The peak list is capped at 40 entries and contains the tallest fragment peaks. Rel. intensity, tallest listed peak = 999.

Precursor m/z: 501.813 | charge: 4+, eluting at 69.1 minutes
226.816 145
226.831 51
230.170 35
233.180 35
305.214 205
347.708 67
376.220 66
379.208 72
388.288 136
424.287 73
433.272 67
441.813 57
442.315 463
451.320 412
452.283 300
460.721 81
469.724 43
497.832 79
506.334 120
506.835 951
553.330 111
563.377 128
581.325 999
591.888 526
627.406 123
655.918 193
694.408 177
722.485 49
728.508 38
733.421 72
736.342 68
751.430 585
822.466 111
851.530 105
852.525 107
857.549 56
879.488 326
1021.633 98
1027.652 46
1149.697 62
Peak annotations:
mz,ion
451.320,y(1) +K[TMTpro]
442.315,y(2)²⁺ +K[TMTpro]
506.835,y(3)²⁺ +E
563.377,y(4)²⁺ +I
591.888,y(5)²⁺ +G
627.406,y(6)²⁺ +A
655.918,y(7)²⁺ +G
452.283,b(1) +[TMTpro]-F
581.325,b(2) +E
694.408,b(3) +L
751.430,b(4) +G
822.466,b(5) +A
879.488,b(6) +G
497.832,y(3)-H2O²⁺
733.421,b(4)-H2O
424.287,a(1)
553.330,a(2)
305.214,whole tag
Best hit: [TMTpro]-FELGAGIEK[TMTpro]K[TMTpro]
Confidence: 99%
Modified residues: a TMTpro tag on the N-terminus, a TMTpro tag on K9 and a TMTpro tag on K10
Molecular formula: C74[13C]21H157N15[15N]6O24
Theoretical neutral mass: 2003.2237 Da
Matched intensity: 78%
Protein's organism: Bdellovibrio bacteriovorus
Residues whose order the peaks leave open: none

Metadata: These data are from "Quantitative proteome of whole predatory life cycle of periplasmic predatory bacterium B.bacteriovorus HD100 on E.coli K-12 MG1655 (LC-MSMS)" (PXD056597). Source species: Bdellovibrio bacteriovorus HD100. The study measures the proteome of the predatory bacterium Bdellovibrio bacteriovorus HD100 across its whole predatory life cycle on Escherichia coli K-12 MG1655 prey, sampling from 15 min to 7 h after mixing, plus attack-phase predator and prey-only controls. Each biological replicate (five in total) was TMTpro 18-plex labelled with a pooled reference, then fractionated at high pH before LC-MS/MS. Conditions of this sample: strain: HD100 and K-12 MG1655; material: cell pellet; genotype: wild type; medium: Ca/HEPES buffer. The proteins had been digested by trypsin. What were the spectra measured on? Orbitrap Fusion Lumos.